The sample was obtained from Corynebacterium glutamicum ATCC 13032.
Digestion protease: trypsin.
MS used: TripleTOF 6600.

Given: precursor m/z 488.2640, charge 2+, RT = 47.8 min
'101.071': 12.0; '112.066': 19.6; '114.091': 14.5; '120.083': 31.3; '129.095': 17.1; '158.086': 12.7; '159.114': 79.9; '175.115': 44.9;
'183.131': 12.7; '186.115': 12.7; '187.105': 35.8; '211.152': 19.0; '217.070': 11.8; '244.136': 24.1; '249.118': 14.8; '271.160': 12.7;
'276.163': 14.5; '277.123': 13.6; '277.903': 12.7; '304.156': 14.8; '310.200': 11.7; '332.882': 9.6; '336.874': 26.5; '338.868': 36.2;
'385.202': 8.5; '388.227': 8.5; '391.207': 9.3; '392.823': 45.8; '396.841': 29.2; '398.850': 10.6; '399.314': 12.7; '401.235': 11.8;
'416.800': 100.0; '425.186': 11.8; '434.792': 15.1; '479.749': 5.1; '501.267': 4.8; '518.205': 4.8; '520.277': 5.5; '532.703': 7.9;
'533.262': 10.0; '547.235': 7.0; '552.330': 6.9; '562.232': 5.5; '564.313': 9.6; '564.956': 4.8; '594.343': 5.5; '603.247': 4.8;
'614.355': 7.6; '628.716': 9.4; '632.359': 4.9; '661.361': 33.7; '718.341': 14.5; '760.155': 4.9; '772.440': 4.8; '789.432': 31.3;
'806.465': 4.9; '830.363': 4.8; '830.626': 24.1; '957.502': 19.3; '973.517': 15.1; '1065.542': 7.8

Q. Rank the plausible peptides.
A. SVGAPLFER
Reliability: 0.95

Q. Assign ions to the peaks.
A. a2 at 159.114 | y1 at 175.115 | b2 at 187.105 | y5 at 661.361 | Imm-F at 120.083 | y7 at 789.432 | y2 at 304.156 | y4 at 564.313 | prec-NH3 2+ at 479.749